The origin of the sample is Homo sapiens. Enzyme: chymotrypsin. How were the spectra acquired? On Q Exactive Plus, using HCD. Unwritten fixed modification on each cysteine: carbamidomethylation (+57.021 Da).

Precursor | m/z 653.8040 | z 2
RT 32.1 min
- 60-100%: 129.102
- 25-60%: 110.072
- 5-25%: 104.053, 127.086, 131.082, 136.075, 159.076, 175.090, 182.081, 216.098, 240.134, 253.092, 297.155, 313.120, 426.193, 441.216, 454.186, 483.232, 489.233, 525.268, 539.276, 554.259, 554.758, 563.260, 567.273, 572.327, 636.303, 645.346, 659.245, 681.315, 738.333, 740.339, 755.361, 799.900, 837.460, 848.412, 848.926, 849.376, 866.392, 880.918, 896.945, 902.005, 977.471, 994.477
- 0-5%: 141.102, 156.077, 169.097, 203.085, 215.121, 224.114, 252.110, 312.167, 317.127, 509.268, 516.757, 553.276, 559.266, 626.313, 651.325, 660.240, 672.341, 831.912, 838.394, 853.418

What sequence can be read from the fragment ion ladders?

The precursor's neutral mass is 1305.593 Da, given m/z 653.8040 and charge 2+.

The y ions, taken from the C-terminus, build up from water plus a proton (19.018):
y1 182.081: +163.063 = Y
y2 313.120: +131.039 = M
y3 441.216: +128.096 = K
y(n) 740.339: +299.123 = a gap of unknown composition
y(n) 853.418: +113.079 = L/I
Last y ion to whole peptide (MH+): 453.18 = a gap of unknown composition

Stepping through the b ions from the N-terminus, beginning from a proton (1.007):
b2 203.085: +202.078 = tentatively A + M, or D + S, or T + T, order unknown
b3 317.127: +114.042 = N
b4 454.186: +137.059 = H
b5 567.273: +113.087 = L/I
b6 681.315: +114.042 = N
b7 738.333: +57.018 = G
b8 866.392: +128.059 = Q
Step from the final b ion to the whole peptide (MH+ - H2O): 422.20 = a gap of unknown composition

Putting the steps together: {202.078}NHLNGQKMY. This is not a full sequence. Any L could be I.

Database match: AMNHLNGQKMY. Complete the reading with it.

- AM: calculated 202.078, observed 202.078
Total: 1305.596 Da calculated, 1305.593 Da from the precursor.

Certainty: 99%
Labelled peaks: 104.053 = imm M; 110.072 = imm H; 136.075 = imm Y; 175.090 = a2; 182.081 = y1; 203.085 = b2; 224.114 = int(NH-28); 252.110 = int(NH); 313.120 = y2; 317.127 = b3; 426.193 = a4; 441.216 = y3; 454.186 = b4; 489.233 = b9-17^2; 539.276 = a5; 554.259 = b10-18^2; 554.758 = b10-17^2; 567.273 = b5; 681.315 = b6; 738.333 = b7; 740.339 = y6; 838.394 = a8; 853.418 = y7; 866.392 = b8; 977.471 = b9-17